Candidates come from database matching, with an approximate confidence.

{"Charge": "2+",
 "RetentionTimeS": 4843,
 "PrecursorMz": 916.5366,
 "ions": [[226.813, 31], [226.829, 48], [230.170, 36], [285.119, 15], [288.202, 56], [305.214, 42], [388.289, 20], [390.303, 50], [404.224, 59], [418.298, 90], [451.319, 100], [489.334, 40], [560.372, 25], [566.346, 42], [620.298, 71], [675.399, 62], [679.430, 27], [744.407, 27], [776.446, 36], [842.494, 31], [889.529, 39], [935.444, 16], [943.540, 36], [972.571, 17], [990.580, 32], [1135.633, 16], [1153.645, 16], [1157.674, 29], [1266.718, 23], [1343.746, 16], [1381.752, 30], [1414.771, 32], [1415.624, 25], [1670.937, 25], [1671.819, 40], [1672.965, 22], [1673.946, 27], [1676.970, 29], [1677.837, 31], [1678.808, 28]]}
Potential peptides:
- [+304.2071]-IAADTLTYLDK[+304.2071] (prob. 99%)
Formula: C71[13C]14H140N14[15N]4O25; Monoisotopic mass: 1831.0588 Da; Mass error: -0.1 ppm; Matched intensity: 58%; Bond coverage: 10 of 10; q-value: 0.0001; Source protein: Methionine aminopeptidase (map, Q6MNC1); Residues whose order the peaks leave open: none
Fragment matches:
- tag ion, 305.214
- a_1, 390.303
- b_1, 418.298
- y_1, 451.319
- b_2, 489.334
- b_3, 560.372
- y_2, 566.346
- b_4, 675.399
- y_3, 679.430
- b_5, 776.446
- y_4, 842.494
- b_6, 889.529
- y_5, 943.540
- b_7-H2O, 972.571
- b_7, 990.580
- b_8-H2O, 1135.633
- b_8, 1153.645
- y_7, 1157.674
- b_9, 1266.718
- y_9, 1343.746
- b_10, 1381.752
- y_10, 1414.771

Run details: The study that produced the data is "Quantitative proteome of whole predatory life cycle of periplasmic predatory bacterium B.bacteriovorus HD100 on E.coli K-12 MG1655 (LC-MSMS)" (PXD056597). Sample species: Bdellovibrio bacteriovorus HD100. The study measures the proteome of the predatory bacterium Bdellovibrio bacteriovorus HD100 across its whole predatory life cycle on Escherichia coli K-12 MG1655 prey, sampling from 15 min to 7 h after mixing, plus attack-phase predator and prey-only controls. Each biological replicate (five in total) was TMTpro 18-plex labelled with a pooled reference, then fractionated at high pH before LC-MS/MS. Sample details: strain: HD100 and K-12 MG1655; material: cell pellet; genotype: wild type; medium: Ca/HEPES buffer. Proteolysis: trypsin. MS instrument: Orbitrap Fusion Lumos.